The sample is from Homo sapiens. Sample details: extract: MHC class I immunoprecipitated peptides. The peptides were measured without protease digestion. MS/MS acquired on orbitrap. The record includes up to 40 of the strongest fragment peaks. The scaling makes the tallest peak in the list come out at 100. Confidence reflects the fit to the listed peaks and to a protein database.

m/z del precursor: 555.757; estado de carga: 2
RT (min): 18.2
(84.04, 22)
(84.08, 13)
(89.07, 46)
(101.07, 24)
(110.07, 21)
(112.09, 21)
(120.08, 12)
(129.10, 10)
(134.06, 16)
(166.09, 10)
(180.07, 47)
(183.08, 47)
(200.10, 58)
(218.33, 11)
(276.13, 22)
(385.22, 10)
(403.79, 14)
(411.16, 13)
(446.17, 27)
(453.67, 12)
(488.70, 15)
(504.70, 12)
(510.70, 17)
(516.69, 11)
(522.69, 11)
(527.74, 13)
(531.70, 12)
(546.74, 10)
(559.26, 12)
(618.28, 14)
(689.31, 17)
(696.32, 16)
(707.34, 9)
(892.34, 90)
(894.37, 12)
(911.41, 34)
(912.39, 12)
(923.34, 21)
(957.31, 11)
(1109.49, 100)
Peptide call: AQSQHHQQF
Est. probability: 99%
Other possibilities: none
Modifications: none | Elemental formula: C47H67N17O15 | Theoretical neutral mass: 1109.5003 Da | Intensity explained: 33% | From protein: Transcription factor RFX3 (RFX3, P48380) | Protein positions: 315-323 | Neutral mass: 1109.499 Da
Fragment matches:
  84.04 imm Q-NH3
  101.07 imm Q
  110.07 imm H
  120.08 imm F
  166.09 y1
  183.08 b2-NH3
  200.10 b2
  276.13 y2-H2O
  559.26 y4
  689.31 b6
  696.32 y5
  911.41 y7